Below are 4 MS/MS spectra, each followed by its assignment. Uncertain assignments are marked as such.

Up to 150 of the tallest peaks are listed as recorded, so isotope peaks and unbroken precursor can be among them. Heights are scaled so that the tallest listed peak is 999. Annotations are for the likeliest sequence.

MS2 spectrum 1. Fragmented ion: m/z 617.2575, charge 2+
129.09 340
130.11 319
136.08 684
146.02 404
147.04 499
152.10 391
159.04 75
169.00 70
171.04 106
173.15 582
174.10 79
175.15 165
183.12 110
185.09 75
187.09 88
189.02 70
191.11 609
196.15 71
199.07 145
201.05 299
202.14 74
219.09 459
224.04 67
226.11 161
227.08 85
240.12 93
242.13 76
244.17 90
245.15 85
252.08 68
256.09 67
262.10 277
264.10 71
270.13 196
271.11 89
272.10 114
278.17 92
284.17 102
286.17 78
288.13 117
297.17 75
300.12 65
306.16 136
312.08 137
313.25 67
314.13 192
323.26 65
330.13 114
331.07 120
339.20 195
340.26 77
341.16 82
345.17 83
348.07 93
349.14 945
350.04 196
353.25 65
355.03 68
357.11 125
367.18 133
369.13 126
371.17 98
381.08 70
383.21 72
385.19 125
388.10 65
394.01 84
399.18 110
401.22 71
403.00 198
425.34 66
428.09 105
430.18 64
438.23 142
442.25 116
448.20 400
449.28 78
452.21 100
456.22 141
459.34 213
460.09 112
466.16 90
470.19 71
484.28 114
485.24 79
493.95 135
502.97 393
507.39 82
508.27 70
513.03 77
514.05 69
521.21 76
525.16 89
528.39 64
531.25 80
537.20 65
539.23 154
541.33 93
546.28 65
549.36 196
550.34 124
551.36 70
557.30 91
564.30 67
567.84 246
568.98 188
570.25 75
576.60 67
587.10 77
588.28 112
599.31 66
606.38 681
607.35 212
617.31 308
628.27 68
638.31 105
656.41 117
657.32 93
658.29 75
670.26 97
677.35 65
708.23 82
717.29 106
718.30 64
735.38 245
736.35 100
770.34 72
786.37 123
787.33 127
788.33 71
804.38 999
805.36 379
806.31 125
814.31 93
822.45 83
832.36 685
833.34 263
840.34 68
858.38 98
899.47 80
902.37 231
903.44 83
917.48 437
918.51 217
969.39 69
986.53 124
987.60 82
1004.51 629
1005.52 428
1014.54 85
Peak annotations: 804.38 = y8-H3PO4; 349.14 = y3; 606.38 = y6; 1004.51 = y10-H3PO4; 191.11 = a2; 147.04 = y1; 219.09 = b2; 917.48 = y9-H3PO4; 1005.52 = y10-H3PO4 isotope; 448.20 = y4; 502.97 = y10-H3PO4 2+; 805.36 = y8-H3PO4 isotope; 129.09 = y1-H2O; 201.05 = b2-H2O; 262.10 = y2; 735.38 = y7; 902.37 = y8; 918.51 = y9-H3PO4 isotope; 607.35 = y6 isotope; 350.04 = y3 isotope; 549.36 = y5; 314.13 = b3-H2O; 787.33 = b8-H3PO4; 588.28 = y6-H2O; 717.29 = y7-H2O; 736.35 = y7 isotope; 903.44 = y8 isotope; 531.25 = y5-H2O; 449.28 = y4 isotope; 788.33 = b8-H3PO4 isotope; 401.22 = b4-H3PO4; 628.27 = b5; 430.18 = y4-H2O
Sequences that fit:
1. MSIS(+79.97)EGTVSDK, 95%
Mods: phosphorylation on S4 | Monoisotopic mass: 1232.4996 Da | Share of listed intensity explained: 42% | Cleavages seen: 9 of 10 | Order not fixed by the main ion series: M1-S2

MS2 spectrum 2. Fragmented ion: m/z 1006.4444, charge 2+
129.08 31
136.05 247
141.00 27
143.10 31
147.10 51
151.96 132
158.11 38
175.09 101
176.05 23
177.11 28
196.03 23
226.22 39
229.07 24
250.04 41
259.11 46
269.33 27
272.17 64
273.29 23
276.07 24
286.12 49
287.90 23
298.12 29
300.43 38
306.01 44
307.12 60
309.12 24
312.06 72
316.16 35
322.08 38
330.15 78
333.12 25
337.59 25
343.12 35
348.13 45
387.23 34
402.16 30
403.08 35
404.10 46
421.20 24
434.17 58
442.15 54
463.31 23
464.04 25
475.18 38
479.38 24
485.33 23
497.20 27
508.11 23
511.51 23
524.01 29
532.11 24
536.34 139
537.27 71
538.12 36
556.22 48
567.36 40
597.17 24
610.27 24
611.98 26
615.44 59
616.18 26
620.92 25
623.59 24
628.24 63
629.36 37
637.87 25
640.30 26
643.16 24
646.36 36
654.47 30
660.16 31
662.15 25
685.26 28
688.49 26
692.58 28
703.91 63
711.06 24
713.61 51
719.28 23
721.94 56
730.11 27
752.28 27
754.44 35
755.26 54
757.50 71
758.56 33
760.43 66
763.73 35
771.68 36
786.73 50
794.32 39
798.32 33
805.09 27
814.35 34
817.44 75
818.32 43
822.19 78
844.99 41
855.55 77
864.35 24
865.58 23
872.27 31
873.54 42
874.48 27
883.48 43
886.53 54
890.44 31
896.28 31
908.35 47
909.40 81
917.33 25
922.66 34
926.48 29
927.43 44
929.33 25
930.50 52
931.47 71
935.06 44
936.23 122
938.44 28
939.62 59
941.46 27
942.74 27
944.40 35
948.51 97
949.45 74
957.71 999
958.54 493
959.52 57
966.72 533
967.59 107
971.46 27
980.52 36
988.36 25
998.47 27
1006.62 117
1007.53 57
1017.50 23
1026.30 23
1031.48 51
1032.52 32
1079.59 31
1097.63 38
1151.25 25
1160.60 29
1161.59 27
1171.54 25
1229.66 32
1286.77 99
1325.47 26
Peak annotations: 957.71 = precursor-H3PO4 2+; 175.09 = y1; 1286.77 = y16-H3PO4; 817.44 = y11; 760.43 = y10; 272.17 = b3; 930.50 = y12; 818.32 = y11 isotope; 883.48 = b9-H3PO4; 1097.63 = b11-H3PO4; 158.11 = y1-NH3; 646.36 = y8; 316.16 = y3-NH3; 754.44 = b8-H3PO4; 387.23 = y4-NH3; 1229.66 = y15-H3PO4; 143.10 = b2; 1160.60 = y14; 1161.59 = y14 isotope
Sequences that fit:
1. AAEEARGS(+79.97)ETLGGGGGGAAGTR, 98%
Mods: phosphorylation on S8 | Monoisotopic mass: 2010.8756 Da | Share of listed intensity explained: 22% | Cleavages seen: 8 of 21 | Order not fixed by the main ion series: E4-S8, E9-T10, G15-T21

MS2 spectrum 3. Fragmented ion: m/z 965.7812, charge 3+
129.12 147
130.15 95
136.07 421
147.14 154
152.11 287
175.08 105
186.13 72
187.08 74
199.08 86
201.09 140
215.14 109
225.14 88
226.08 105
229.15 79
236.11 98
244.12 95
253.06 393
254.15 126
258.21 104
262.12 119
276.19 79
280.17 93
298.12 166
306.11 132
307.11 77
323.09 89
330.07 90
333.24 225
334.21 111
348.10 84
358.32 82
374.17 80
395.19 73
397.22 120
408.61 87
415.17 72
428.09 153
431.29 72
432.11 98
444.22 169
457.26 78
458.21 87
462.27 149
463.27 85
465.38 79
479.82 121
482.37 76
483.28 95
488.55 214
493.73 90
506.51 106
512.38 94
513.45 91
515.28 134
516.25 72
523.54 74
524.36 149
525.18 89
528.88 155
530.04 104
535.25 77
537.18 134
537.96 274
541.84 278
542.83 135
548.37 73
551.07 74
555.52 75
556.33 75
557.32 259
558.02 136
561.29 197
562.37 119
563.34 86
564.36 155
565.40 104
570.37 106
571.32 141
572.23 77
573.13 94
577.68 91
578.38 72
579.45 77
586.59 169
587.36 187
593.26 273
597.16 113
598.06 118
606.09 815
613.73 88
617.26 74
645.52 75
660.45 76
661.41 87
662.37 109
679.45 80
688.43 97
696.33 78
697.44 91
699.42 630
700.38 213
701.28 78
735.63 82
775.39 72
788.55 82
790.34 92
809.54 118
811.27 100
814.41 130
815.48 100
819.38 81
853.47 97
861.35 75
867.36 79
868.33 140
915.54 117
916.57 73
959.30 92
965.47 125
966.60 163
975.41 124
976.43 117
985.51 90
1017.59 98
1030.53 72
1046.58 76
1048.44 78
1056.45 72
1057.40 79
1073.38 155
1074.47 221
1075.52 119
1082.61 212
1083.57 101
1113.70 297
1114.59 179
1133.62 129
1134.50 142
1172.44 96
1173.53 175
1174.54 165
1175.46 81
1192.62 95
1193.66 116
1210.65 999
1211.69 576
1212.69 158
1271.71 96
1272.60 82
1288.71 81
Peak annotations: 1210.65 = y11; 606.09 = y11 2+; 699.42 = y6; 1211.69 = y11 isotope; 1113.70 = y10; 593.26 = b6-H3PO4; 1074.47 = b11-H3PO4; 700.38 = y6 isotope; 1114.59 = y10 isotope; 1173.53 = b12-H3PO4; 1073.38 = b10; 147.14 = y1; 524.36 = b5; 814.41 = y7; 975.41 = b10-H3PO4; 1075.52 = b11-H3PO4 isotope; 915.54 = y8; 1172.44 = b11; 280.17 = b3; 959.30 = b9; 358.32 = y3; 374.17 = b8-H3PO4 2+; 861.35 = b9-H3PO4; 916.57 = y8 isotope; 395.19 = b4; 1056.45 = b10-NH3; 431.29 = b9-H3PO4 2+
Sequences that fit:
1. AAHDES(+79.97)PGNNVVDISVPPTTDGQRPNK, 98%
Mods: phosphorylation on S6 | Monoisotopic mass: 2894.3196 Da | Share of listed intensity explained: 30% | Cleavages seen: 13 of 26 | Order not fixed by the main ion series: A1-H3, S6-N9, V12-V16, P18-T19, G22-R24, P25-N26

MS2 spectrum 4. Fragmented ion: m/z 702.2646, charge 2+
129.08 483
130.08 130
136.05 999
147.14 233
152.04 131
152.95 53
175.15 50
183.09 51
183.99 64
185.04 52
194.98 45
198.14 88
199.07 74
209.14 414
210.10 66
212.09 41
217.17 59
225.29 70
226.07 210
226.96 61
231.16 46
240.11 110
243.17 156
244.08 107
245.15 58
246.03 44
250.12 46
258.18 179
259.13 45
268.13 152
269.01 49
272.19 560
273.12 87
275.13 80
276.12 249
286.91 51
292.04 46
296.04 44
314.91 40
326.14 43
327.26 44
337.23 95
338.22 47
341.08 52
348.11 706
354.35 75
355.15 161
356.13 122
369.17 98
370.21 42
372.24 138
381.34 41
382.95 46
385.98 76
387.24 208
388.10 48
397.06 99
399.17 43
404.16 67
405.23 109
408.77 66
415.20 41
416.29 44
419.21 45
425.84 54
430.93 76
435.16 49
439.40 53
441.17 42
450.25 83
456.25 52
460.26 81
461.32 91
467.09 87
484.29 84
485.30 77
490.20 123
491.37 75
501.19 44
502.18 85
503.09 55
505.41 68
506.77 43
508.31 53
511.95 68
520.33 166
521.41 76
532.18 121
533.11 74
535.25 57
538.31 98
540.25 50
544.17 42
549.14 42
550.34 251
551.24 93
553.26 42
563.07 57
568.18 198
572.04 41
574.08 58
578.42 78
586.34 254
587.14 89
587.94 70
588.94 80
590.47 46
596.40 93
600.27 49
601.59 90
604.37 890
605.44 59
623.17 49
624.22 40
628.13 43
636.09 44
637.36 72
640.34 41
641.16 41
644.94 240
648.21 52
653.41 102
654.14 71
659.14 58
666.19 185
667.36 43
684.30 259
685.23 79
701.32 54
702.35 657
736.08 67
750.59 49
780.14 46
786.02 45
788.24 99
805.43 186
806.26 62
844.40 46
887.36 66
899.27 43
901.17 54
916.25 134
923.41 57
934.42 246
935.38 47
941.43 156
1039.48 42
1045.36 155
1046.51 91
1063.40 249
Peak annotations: 129.08 = y1-H2O; 1063.40 = y9-H3PO4; 276.12 = y2; 934.42 = y8-H3PO4; 147.14 = y1; 226.07 = b2-NH3; 387.24 = y3-H2O; 805.43 = y7-H3PO4; 258.18 = y2-H2O; 520.33 = y4; 355.15 = b3-NH3; 243.17 = b2; 372.24 = b3; 405.23 = y3; 653.41 = precursor-H3PO4 2+; 502.18 = y4-H2O; 484.29 = b4-NH3; 521.41 = y4 isotope; 806.26 = y7-H3PO4 isotope; 935.38 = y8-H3PO4 isotope; 501.19 = b4
Sequences that fit:
1. NKEESS(+79.97)EDEEK, 55%
2. NKEES(+79.97)SEDEEK, 45%
The fragments leave the site open.

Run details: Biological source: Mus musculus. The instrument was Orbitrap Fusion Lumos. MS2 resolution: low (0.5 m/z tolerance).